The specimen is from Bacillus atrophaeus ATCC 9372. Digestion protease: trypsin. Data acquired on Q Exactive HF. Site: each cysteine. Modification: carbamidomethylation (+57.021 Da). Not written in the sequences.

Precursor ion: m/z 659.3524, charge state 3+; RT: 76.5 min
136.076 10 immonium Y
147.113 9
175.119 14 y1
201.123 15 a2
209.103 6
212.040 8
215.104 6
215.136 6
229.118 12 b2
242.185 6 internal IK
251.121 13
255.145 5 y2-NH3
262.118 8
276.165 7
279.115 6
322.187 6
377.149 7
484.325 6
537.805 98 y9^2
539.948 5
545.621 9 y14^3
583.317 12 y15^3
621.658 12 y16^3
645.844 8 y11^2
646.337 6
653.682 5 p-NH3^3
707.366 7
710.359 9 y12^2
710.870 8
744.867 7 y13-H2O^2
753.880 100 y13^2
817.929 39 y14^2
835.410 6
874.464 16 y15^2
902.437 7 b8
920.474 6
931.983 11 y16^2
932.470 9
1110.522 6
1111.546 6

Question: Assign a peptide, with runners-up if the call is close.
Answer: IDIKSETDARELGIYPR, confident, 99%